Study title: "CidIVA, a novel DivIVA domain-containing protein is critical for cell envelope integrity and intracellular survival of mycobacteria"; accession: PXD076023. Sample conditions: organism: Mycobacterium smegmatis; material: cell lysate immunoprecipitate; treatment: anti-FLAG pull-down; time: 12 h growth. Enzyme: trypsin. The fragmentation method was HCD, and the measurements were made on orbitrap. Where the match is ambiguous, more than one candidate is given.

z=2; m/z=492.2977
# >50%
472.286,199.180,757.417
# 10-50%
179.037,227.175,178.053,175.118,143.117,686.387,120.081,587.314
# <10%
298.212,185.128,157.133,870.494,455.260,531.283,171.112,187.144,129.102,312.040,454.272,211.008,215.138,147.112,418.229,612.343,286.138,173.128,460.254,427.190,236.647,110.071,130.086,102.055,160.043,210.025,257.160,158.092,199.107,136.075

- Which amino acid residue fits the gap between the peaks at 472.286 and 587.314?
  gap=115.028; residue=aspartate (D); residue mass=115.027

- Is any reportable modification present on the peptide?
  None.

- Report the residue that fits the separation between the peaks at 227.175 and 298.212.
  Between the peaks lies a gap of 71.037, matching alanine (A), for which the residue mass is 71.037.

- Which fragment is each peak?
    175.118 y1
  472.286 y4
  236.647 y4^2+
  587.314 y5
  686.387 y6
  757.417 y7
  870.494 y8
  227.175 b2
  298.212 b3
  158.092 y1-17
  257.160 y2-17
  454.272 y4-18
  455.260 y4-17
  199.180 a2
  143.117 AV-28 internal
  157.133 LA-28 internal
  171.112 AV internal
  185.128 LA internal
  199.107 PT internal
  286.138 AVD internal

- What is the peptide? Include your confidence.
  LLAVDPTVR (near certain, 99%)